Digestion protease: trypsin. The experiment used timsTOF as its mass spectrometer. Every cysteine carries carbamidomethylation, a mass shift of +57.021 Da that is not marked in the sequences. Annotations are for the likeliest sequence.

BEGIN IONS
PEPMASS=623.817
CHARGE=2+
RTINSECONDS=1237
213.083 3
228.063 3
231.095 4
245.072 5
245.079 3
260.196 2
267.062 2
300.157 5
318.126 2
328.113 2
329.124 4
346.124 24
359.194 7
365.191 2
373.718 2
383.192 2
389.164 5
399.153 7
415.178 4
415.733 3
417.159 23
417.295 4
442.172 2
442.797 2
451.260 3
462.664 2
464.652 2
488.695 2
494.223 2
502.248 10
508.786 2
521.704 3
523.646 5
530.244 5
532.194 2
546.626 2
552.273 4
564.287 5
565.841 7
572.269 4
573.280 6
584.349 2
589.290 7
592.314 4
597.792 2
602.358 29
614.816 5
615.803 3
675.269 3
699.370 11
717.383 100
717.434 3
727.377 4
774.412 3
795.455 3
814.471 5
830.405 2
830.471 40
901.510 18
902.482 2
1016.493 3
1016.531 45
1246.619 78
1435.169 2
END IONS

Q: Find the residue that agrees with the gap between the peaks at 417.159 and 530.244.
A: The spacing of 113.085 matches leucine or isoleucine (L/I), whose residue mass is 113.084.

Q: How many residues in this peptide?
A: Residues: 11.

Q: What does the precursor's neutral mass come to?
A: Computed: 1245.619 Da. Method: (m/z − 1.00728) × 2.

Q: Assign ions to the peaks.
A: 213.083: b2-H2O+, 231.095: b2+, 260.196: y2+, 318.126: a3+, 328.113: b3-H2O+, 346.124: b3+, 359.194: y6++, 389.164: a4+, 399.153: b4-H2O+, 415.178: internal DAID, 415.733: y7++, 417.159: b4+, 451.260: y8++, 494.223: b9++, 502.248: a5+, 530.244: b5+, 564.287: y10-H2O++, 584.349: y5-H2O+, 602.358: y5+, 614.816: precursor-H2O++, 699.370: y6-H2O+, 717.383: y6+, 830.471: y7+, 901.510: y8+, 1016.531: y9+, 1246.619: precursor+

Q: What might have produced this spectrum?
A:
1) TEDAIDGERLK, probability 99%